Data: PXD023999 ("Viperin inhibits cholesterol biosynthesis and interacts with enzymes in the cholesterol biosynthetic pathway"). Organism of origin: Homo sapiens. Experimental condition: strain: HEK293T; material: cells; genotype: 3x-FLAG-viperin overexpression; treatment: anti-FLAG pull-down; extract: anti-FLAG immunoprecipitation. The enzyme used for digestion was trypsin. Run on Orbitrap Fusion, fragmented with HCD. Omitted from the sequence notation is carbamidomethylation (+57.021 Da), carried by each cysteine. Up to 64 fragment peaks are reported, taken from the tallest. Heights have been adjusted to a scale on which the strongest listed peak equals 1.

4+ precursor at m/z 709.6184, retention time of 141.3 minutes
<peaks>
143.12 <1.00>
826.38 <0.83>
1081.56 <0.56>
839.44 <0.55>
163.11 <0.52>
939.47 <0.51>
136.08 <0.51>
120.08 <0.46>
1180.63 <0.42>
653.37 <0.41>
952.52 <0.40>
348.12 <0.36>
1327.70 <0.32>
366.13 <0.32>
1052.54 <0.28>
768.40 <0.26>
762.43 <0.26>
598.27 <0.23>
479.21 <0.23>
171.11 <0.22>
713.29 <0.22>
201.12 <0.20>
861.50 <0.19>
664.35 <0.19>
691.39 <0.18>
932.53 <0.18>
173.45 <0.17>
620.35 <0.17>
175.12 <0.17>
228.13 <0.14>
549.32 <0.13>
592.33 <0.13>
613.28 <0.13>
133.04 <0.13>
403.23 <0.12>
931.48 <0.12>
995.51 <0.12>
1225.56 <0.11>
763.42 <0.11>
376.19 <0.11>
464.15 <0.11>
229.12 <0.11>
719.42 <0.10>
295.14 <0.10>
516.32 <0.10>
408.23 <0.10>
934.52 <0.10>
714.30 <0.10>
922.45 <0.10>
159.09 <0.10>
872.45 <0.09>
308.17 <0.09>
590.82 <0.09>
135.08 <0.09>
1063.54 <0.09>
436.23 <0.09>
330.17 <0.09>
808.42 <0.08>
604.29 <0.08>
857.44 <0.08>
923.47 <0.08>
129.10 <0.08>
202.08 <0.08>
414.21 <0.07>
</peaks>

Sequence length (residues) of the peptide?
It has 27 residues.

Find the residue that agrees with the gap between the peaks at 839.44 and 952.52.
The observed gap, 113.08, agrees with the residue mass of leucine or isoleucine (L/I), 113.08.

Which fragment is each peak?
y1 +R (175.12); y3 +LD (403.23); y4 +L (516.32); y5 +H (653.37); y6 +D (768.40); y7 +A (839.44); y8 +L (952.52); y9 +E (1081.56); y10 +V (1180.63); y10 2+ (590.82); y11 +F (1327.70); y11 2+ (664.35); y15 2+ (872.45); b2 +AV (171.11); b3 +G (228.13); b8 (719.42); b10 +AA (861.50); b11 +A (932.53); y6-NH3 2+ (376.19); y8-H2O (934.52); y9-H2O (1063.54); a2 (143.12); internal DL-CO (201.12); internal DL (229.12); internal LGH (308.17); internal TDL (330.17); Imm-F (120.08); Imm-C(cam) (133.04)

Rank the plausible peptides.
AVGALGHLAAACSTDLFVELADHLLDR (confidence 0.99)
Likely co-fragmented peptide: DSYLILDEYMR (2+, m/z 709.34): b3 (366.13); b4 (479.21); y4 (598.27); y5 (713.29); y6 (826.38); y7 (939.47); y8 (1052.54)